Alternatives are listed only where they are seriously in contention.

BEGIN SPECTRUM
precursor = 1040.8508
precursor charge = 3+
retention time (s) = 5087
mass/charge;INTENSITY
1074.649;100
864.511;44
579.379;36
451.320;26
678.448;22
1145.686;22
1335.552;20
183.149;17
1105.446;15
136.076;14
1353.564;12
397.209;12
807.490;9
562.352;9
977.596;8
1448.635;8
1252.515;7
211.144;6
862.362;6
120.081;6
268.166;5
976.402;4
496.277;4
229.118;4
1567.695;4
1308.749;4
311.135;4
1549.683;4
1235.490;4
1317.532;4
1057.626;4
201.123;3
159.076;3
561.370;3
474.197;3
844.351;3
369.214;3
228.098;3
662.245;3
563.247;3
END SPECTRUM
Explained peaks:
y_1 +K[TMTpro]	451.32
y_2 +Q	579.38
y_3 +V	678.45
y_4 +E	807.49
y_5 +G	864.51
y_6 +I	977.60
y_7 +P	1074.65
y_8 +A	1145.69
y_9 +Y	1308.75
b_2 +VE	229.12
b_6	662.25
b_8 +SL	862.36
b_9 +N	976.40
b_10 +E	1105.45
b_11 +F	1252.52
b_12 +T	1353.56
b_14 +IT	1567.70
y_2-H2O	561.37
y_2-NH3	562.35
y_7-NH3	1057.63
b_8-H2O	844.35
b_11-NH3	1235.49
b_12-H2O	1335.55
b_13-H2O	1448.64
b_14-H2O	1549.68
a_2	201.12
internal TG	159.08
internal PI-CO	183.15
internal PI	211.14
internal PIG	268.17
internal PIGE	397.21
internal PIGEV	496.28
immonium F	120.08
immonium Y	136.08
Candidates, best first:
- VEGDTC[Carbamidomethyl]SLNEFTITGSTYAPIGEVQK[TMTpro]: almost certain, 99%
Modified residues: carbamidomethylation on C6 and a TMTpro tag on K26 | Formula: C129[13C]7H215N31[15N]2O48S | Monoisotopic mass: 3119.5294 Da | Share of listed intensity explained: 96% | Cleavages seen: 17 of 25 | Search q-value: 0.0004 | Measured neutral mass: 3119.531 Da | Stretches of unproven order: V1-E2, G3-C6, S7-L8, I13-T14, G15-T17

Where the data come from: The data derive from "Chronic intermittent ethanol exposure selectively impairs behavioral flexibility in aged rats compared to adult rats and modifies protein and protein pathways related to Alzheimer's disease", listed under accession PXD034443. The sample under study is from Rattus norvegicus. The sample: material: hippocampus; time: young adult (8 weeks old at start); tmt mix: ethanol gavage and water gavage rats; fraction: 16. The proteins had been digested by trypsin. MS instrument: Q Exactive HF.